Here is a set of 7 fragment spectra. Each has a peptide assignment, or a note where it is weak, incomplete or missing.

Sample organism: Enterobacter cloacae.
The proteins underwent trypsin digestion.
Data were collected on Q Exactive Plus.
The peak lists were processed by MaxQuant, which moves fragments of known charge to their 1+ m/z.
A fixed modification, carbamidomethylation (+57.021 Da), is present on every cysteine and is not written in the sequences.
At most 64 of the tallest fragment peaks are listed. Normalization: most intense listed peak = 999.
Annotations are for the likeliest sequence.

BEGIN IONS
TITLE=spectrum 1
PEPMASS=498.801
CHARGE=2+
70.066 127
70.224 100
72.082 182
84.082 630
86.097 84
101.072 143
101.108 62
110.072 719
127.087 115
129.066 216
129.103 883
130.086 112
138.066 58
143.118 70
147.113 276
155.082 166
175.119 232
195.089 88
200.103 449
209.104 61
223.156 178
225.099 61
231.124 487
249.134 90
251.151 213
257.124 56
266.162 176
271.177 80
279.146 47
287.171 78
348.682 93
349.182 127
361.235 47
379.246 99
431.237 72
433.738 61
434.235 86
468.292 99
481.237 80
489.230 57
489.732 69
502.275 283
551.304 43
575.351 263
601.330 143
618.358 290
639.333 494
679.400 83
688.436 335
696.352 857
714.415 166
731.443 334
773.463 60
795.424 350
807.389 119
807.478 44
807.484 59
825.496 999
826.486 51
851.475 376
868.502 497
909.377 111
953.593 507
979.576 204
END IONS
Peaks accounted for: 147.11 is y1 +K | 618.36 is y6 | 731.44 is y7 +I | 868.50 is y8 +H | 266.16 is b2 +KH | 379.25 is b3 +I | 129.10 is y1-H2O | 130.09 is y1-NH3 | 601.33 is y6-NH3 | 714.42 is y7-NH3 | 851.48 is y8-NH3 | 249.13 is b2-NH3 | 361.24 is b3-H2O | 101.11 is a1 | 200.10 is internal AGA | 84.08 is K-NH3 immonium | 86.10 is L/I immonium | 110.07 is H immonium
Best hit: KHITAGAK[+43.0058]K, 0.90
Elemental formula: C43H77N15O12

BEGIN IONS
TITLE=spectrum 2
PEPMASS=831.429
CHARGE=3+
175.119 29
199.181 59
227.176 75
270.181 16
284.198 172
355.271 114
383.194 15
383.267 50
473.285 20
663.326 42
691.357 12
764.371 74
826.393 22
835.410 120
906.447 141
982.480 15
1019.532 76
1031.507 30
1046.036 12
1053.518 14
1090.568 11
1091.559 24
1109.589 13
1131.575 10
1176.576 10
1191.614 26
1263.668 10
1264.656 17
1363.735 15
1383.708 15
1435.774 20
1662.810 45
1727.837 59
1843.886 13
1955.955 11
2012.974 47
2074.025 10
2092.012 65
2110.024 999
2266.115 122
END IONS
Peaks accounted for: 175.12 is y1 +R | 663.33 is y5 | 764.37 is y6 +T | 835.41 is y7 +A | 906.45 is y8 +A | 1019.53 is y9 +L | 1090.57 is y10 +A | 1191.61 is y11 +T | 1727.84 is y16 | 1955.96 is y18 +LD | 2012.97 is y19 +G | 2110.02 is y20 +P | 2266.12 is y22 +GV | 227.18 is b2 +IL | 284.20 is b3 +G | 383.27 is b4 +V | 1131.58 is b11 | 2092.01 is y20-H2O | 199.18 is a2 | 355.27 is a4 | 270.18 is internal LGV | 383.19 is internal PGLD
Best hit: ILGVPGLDSQEVATALAATCQSLR, carrying a sodium ion in place of a proton (+21.982 Da) at an undetermined site, 0.90

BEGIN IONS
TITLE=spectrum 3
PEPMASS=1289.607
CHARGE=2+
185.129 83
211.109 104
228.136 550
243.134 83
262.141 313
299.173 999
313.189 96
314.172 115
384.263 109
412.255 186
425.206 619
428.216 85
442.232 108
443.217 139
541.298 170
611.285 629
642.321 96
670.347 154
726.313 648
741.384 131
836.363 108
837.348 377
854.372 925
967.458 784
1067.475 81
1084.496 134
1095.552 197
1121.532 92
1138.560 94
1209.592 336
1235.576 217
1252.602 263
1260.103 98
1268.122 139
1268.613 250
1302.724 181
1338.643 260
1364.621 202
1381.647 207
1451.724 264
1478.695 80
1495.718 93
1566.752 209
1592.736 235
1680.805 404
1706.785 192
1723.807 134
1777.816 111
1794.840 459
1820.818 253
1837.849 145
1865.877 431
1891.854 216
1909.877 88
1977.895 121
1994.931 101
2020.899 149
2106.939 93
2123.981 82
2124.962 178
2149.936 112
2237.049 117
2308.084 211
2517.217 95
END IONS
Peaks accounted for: 262.14 is y2 +DK | 425.21 is y3 +Y | 611.29 is y4 +W | 726.31 is y5 +D | 854.37 is y6 +Q | 967.46 is y7 +I | 1138.56 is y8 +K[+43.0058] | 1252.60 is y9 +N | 1381.65 is y10 +E | 1723.81 is y13 +NDL | 1837.85 is y14 +N | 228.14 is b2 +VQ | 299.17 is b3 +A | 412.26 is b4 +L | 541.30 is b5 +E | 670.35 is b6 +E | 741.38 is b7 +A | 1084.50 is b10 +NND | 836.36 is y6-H2O | 837.35 is y6-NH3 | 1121.53 is y8-NH3 | 1235.58 is y9-NH3 | 1364.62 is y10-NH3 | 1592.74 is y12-NH3 | 1706.79 is y13-NH3 | 1820.82 is y14-NH3 | 1891.85 is y15-NH3 | 2020.90 is y16-NH3 | 2149.94 is y17-NH3 | 211.11 is b2-NH3 | 1067.48 is b10-NH3 | 384.26 is a4 | 185.13 is internal AL | 243.13 is internal LE | 313.19 is internal QAL | 314.17 is internal ALE | 442.23 is internal QALE | 443.22 is internal ALEE
Best hit: VQALEEANNDLENK[+43.0058]IQDWYDK, 0.90
Elemental formula: C111H168N30O41
Protein: Keratin, type I cytoskeletal 9 (KRT9, P35527)
Residues: 171-191
Protein's organism: Homo sapiens

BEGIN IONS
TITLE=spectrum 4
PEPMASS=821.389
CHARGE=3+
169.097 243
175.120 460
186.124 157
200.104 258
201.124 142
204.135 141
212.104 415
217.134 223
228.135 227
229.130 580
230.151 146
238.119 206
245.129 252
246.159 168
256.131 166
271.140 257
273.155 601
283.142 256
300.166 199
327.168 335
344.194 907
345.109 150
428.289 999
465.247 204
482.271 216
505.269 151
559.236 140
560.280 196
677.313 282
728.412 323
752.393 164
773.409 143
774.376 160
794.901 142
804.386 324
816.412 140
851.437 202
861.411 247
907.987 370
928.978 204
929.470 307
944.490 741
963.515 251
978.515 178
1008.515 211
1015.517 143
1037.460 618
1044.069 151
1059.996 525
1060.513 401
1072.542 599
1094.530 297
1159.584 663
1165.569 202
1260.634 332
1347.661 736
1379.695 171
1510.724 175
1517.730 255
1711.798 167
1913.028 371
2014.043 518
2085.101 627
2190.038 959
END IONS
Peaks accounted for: 428.29 is y4 | 728.41 is y6 +YH | 944.49 is y8 +SE | 1015.52 is y9 +A | 1072.54 is y10 +G | 1159.58 is y11 +S | 1260.63 is y12 +T | 1347.66 is y13 +S | 1510.72 is y14 +Y | 1711.80 is y16 +NS | 1060.00 is y19^2+ +PFY | 2190.04 is y20 +A | 273.16 is b2 +TK[+43.0058] | 344.19 is b3 +A | 256.13 is b2-NH3 | 327.17 is b3-NH3 | 169.10 is internal AP | 217.13 is internal PF-CO | 245.13 is internal PF
Best hit: TK[+43.0058]APFYNSYSTSGASEYHPALK, 0.90
Elemental formula: C111H160N28O36
Protein: Phage tail protein (HWQ14_08370, A0A7H8UCV9)
Residues: 514-535
Protein's organism: Enterobacter cloacae

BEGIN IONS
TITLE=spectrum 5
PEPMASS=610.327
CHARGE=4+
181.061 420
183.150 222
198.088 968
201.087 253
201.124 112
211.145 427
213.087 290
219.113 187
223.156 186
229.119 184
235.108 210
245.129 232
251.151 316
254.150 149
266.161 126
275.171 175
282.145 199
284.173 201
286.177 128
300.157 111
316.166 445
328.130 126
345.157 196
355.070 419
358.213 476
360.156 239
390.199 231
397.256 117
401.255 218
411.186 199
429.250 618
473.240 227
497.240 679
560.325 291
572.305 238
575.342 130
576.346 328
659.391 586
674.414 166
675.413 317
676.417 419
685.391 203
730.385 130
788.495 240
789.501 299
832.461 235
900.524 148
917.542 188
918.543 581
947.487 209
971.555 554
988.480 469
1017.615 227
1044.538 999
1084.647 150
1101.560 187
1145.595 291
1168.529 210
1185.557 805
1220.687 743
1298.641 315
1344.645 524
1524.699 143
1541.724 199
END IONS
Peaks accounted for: 284.17 is y2 +HK | 397.26 is y3 +I | 560.33 is y4 +Y | 659.39 is y5 +V | 730.39 is y13^2+ | 1220.69 is b11 | 266.16 is y2-H2O | 300.16 is b5-NH3^2+
Best hit: LTK[+43.0058]ETIHLGALDEDSIVYIHK, 0.40; else something else, 0.60

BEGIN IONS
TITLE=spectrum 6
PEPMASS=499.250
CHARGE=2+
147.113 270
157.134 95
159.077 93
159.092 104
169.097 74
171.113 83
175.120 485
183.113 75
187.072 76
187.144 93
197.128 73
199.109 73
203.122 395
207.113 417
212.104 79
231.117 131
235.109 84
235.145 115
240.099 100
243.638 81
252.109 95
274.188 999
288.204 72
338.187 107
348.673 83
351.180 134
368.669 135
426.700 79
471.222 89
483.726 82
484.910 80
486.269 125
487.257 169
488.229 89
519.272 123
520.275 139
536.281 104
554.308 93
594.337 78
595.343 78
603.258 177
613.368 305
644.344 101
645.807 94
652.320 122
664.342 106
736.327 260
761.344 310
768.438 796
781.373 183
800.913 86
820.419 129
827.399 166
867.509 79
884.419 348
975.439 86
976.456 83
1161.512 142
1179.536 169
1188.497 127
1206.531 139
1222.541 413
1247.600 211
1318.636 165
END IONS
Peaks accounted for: 147.11 is y1 +K | 536.28 is y4 +LM[+15.9949]E | 827.40 is y6 +YQ | 884.42 is y7 +G | 171.11 is b2 +LG | 820.42 is y7-CH4SO
Best hit: LGYQLM[+15.9949]EK, 0.70; else something else, 0.30

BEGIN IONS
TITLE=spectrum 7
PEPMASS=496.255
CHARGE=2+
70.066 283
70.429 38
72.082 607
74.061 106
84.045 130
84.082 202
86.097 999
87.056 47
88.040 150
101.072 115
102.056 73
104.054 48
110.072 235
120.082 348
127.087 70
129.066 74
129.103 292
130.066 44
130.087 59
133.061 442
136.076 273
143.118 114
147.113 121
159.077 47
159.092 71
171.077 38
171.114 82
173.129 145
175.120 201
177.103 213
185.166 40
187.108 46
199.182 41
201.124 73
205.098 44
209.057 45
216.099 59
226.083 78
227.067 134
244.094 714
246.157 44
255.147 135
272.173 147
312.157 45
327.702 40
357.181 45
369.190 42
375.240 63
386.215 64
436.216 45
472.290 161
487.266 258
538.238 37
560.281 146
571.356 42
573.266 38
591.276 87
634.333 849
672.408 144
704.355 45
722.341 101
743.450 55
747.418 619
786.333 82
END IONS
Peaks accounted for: 175.12 is y1 +R | 272.17 is y2 +P | 386.22 is y3 +N | 487.27 is y4 +T | 634.33 is y5 +F | 747.42 is y6 +I | 244.09 is b2 +DQ | 357.18 is b3 +I | 255.15 is y2-NH3 | 369.19 is y3-NH3 | 226.08 is b2-H2O | 227.07 is b2-NH3 | 88.04 is a1 | 216.10 is a2 | 70.07 is P immonium | 74.06 is T immonium | 84.05 is Q-NH3 immonium | 86.10 is L/I immonium | 87.06 is N immonium | 101.07 is Q immonium | 120.08 is F immonium
Best hit: DQIFTNPR selected as M+1, 0.99
Elemental formula: C43H67N13O14